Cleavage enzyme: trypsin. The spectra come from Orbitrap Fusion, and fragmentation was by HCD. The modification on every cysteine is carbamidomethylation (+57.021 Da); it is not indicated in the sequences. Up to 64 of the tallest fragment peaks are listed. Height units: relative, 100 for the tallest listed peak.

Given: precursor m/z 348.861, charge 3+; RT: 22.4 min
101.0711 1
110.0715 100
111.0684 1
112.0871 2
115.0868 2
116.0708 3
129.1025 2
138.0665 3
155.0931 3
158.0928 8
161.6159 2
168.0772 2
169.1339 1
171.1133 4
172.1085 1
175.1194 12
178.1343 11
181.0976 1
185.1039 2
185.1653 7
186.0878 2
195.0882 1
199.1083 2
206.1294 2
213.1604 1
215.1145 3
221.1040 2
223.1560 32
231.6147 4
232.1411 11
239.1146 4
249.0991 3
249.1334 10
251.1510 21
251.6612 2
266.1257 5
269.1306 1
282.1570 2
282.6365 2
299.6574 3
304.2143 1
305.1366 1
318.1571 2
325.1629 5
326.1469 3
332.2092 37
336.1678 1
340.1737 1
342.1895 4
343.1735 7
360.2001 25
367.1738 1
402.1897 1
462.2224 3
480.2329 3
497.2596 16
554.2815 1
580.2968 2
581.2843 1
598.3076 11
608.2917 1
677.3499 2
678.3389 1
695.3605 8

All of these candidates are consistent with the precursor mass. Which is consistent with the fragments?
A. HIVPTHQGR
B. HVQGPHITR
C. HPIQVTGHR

The answer is A. The matched b and y ions number 9 for A, 1 for B and 2 for C.

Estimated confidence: confident
Matched peaks: immonium H 110.0715, b3-H2O 332.2092, a2 223.1560, y3 360.2001, b2 251.1510, y4 497.2596, y1 175.1194, y2 232.1411, y5 598.3076, y4++ 249.1334, y6 695.3605, y1-NH3 158.0928, y3-NH3 343.1735, internal-IV-CO 185.1653, internal-HQ 266.1257, internal-PT-CO 171.1133, internal-TH 239.1146, y3-H2O 342.1895, y5++ 299.6574, y2-NH3 215.1145, y4-NH3 480.2329, immonium R-NH3 112.0871, internal-TH-H2O 221.1040, internal-PT 199.1083, y5-H2O 580.2968, y6-H2O 677.3499, internal-PTH-H2O 318.1571, internal-QG 186.0878, internal-PTH 336.1678, y6-NH3 678.3389, internal-PT-H2O 181.0976, internal-THQ 367.1738, immonium Q 101.0711, y5-NH3 581.2843, internal-IV 213.1604